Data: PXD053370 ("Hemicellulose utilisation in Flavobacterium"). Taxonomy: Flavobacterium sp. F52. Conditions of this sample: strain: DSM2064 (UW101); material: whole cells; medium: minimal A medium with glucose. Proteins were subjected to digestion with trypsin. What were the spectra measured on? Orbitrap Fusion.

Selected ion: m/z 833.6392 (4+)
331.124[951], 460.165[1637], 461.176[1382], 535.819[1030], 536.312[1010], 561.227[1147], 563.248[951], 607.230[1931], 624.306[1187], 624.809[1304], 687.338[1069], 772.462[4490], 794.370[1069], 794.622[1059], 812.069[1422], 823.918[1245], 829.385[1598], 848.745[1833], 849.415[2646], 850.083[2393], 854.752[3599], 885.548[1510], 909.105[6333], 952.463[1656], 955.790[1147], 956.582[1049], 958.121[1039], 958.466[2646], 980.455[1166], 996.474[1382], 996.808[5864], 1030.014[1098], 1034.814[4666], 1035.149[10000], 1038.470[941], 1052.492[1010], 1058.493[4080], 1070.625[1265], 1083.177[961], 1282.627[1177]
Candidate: SAADDFYQDIFHENSGTEYANAIELVQKR (highly likely)
PTMs: none
Mass error: -4.6 ppm
Intensity explained: 58%
Cleavages seen: 12 of 28
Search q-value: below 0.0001
Observed mass: 3330.528 Da
Peaks accounted for: 772.462 is y6 | 885.548 is y7 | 956.582 is y8 | 1070.625 is y9 | 535.819 is y9²⁺ | 1030.014 is y18²⁺ | 812.069 is y21³⁺ | 854.752 is y22³⁺ | 909.105 is y23³⁺ | 958.121 is y24³⁺ | 996.474 is y25³⁺ | 1034.814 is y26³⁺ | 1058.493 is y27³⁺ | 460.165 is b5 | 607.230 is b6 | 829.385 is precursor-NH3⁴⁺ | 331.124 is internal-ENS | 1035.149 is y26³⁺+i